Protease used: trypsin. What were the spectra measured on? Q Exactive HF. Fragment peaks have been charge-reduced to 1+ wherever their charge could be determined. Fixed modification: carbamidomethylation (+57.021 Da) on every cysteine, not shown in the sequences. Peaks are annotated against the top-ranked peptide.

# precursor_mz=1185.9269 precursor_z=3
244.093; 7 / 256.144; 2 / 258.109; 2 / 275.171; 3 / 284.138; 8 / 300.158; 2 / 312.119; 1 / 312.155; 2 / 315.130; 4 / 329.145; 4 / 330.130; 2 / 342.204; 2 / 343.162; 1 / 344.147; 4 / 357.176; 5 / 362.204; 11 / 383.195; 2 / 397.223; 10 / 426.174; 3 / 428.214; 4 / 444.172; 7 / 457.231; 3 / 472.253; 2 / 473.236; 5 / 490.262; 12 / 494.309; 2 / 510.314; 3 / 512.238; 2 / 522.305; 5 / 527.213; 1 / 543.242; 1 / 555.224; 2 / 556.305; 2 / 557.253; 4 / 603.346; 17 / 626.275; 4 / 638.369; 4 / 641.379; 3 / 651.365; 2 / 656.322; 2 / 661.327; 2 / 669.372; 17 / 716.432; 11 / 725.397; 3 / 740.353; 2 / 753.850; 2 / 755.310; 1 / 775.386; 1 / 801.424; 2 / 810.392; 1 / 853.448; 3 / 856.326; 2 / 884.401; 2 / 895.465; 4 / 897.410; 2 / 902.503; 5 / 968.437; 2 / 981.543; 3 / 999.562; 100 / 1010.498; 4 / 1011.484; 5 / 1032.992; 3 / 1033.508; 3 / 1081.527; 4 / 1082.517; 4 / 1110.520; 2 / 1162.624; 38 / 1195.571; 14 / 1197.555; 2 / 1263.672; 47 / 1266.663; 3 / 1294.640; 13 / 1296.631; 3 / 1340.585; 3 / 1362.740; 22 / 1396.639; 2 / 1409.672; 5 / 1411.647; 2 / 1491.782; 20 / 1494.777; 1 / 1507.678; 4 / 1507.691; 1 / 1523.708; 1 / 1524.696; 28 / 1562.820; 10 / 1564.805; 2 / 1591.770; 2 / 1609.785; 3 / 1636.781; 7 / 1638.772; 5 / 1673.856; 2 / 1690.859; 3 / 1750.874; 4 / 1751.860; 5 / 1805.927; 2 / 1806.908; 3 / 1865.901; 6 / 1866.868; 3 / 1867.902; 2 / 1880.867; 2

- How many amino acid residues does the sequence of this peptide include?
  It contains 32 residues.

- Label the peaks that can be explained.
  275.171 [y3], 362.204 [y4], 490.262 [y5], 603.346 [y6], 716.432 [y7], 902.503 [y8], 999.562 [y9], 1162.624 [y10], 1263.672 [y11], 1362.740 [y12], 1491.782 [y13], 1562.820 [y14], 522.305 [b5], 669.372 [b6], 895.465 [b8], 1010.498 [b9], 1081.527 [b10], 1195.571 [b11], 1294.640 [b12], 1409.672 [b13], 1524.696 [b14], 1750.874 [b16], 1865.901 [b17], 1032.992 [b19 2+], 472.253 [y5-H2O], 473.236 [y5-NH3], 981.543 [y9-H2O], 1673.856 [y15-NH3], 651.365 [b6-H2O], 1507.678 [b14-NH3], 753.850 [b14-H2O 2+], 810.392 [b15-H2O 2+], 494.309 [a5], 641.379 [a6], 244.093 [int(DQ)], 256.144 [int(PW-CO)], 284.138 [int(PW)], 300.158 [int(AEV)], 315.130 [int(DQA)], 329.145 [int(NVN(deam))], 330.130 [int(VN(deam)D)], 342.204 [int(DIL)], 344.147 [int(N(deam)DI)], 357.176 [int(LDQ)], 397.223 [int(PWL)], 428.214 [int(LDQA)], 444.172 [int(NVN(deam)D)], 457.231 [int(N(deam)DIL)], 527.213 [int(PEDAN)], 626.275 [int(PEDANV)], 638.369 [int(PWLLQ)], 725.397 [int(PWLLQS)]

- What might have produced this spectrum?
  LASLHFPEDANVN(deam)DILDQAEVTYPWLLQSGAK
Confidence: 98%
Alternative assignments: none found

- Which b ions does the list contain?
  b5, b6, b8, b9, b10, b11, b12, b13, b14, b16, b17 and b19.

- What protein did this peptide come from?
  ATP citrate synthase (VDGE_06973, A0A444SB98), residues 80 to 111; the same sequence is also encoded elsewhere (other genes: 1).